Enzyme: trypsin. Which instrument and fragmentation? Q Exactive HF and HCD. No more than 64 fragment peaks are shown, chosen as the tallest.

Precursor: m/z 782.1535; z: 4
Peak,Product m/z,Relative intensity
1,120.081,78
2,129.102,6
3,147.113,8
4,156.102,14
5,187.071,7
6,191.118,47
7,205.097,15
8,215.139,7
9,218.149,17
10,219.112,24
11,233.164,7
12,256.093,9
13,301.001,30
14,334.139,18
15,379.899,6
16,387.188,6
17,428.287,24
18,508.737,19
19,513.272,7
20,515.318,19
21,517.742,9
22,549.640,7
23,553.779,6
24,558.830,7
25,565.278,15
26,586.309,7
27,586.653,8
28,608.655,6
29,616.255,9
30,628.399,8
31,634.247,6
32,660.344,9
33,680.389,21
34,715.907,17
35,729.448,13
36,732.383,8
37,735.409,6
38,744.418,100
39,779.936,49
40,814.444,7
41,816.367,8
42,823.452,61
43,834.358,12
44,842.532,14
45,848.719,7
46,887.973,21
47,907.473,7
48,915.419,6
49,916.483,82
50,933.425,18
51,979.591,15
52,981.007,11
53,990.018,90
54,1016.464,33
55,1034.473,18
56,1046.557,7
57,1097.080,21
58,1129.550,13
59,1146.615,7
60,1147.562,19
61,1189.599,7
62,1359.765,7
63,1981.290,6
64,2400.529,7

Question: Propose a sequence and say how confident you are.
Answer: AFGGDADK[Lactyl]VTIFGESAGAGSVHHLTISPLAK
Assignment confidence: 85%
Next best: none in contention

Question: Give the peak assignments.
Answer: imm(F) (120.081), y1-18 (129.102), y1 (147.113), int(DA) (187.071), a2 (191.118), int(FG) (205.097), int(TI) (215.139), y2 (218.149), b2 (219.112), int(FGE) (334.139), int(ADK[Lactyl]) (387.188), y4 (428.287), b10-18^2 (508.737), y5 (515.318), b10^2 (517.742), y10^2 (558.830), b11-18^2 (565.278), y6 (628.399), b7 (634.247), y20^3 (660.344), y13^2 (680.389), y14^2 (715.907), y7 (729.448), y15-18^2 (735.409), y15^2 (744.418), y16^2 (779.936), y17-18^2 (814.444), y17^2 (823.452), b8 (834.358), y8 (842.532), y18^2 (887.973), y19-18^2 (907.473), b9-18 (915.419), y19^2 (916.483), b9 (933.425), y9 (979.591), y20-18^2 (981.007), y20^2 (990.018), b10-18 (1016.464), b10 (1034.473), y21^2 (1046.557), y22^2 (1097.080), b11-18 (1129.550), y23^2 (1146.615), b11 (1147.562), y13 (1359.765)

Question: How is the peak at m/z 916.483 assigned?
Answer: Ion y19^2 is the peak at m/z 916.483: the last 19 residues (GESAGAGSVHHLTISPLAK), charge 2+.

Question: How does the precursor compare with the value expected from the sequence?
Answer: Computed m/z 782.1530, giving +0.6 ppm error.

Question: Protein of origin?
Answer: Carboxylic ester hydrolase (LOC113211352, A0A6J1SW47, Frankliniella occidentalis), residues 192 to 222.